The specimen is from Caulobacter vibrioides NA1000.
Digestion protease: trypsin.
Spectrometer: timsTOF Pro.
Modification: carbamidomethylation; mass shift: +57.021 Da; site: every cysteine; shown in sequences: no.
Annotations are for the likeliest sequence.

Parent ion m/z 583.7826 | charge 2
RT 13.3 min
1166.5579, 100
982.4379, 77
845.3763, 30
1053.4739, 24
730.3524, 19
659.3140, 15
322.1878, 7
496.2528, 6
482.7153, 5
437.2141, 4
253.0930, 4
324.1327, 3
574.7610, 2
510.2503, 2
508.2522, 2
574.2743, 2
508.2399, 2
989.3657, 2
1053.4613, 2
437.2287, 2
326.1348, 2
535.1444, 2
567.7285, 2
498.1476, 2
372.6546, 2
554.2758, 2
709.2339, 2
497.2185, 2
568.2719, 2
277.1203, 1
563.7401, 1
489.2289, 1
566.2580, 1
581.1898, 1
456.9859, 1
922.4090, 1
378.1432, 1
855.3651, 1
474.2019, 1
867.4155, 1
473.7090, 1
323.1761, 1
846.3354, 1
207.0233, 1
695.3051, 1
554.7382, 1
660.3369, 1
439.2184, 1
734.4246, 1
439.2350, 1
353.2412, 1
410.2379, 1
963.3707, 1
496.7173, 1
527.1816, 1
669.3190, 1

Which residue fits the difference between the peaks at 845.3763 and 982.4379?
A difference of 137.0616 is observed; it matches histidine (H), residue mass 137.0589.

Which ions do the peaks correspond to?
y3 = 439.2350; y4 = 496.2528; y5 = 659.3140; y6 = 730.3524; y7 = 845.3763; y8 = 982.4379; y9 = 1053.4739; b3 = 322.1878; b4 = 437.2141; b5 = 508.2522; y8-18(2+) = 482.7153; precursor = 1166.5579; int. HD = 253.0930; int. AHD = 324.1327

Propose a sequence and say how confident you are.
IAHDAYGTYR (confident)

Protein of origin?
YjgP/YjgQ family membrane permease (CCNA_01214, A0A0H3C6S8), residues 223 to 232.

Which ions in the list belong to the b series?
b3, b4 and b5.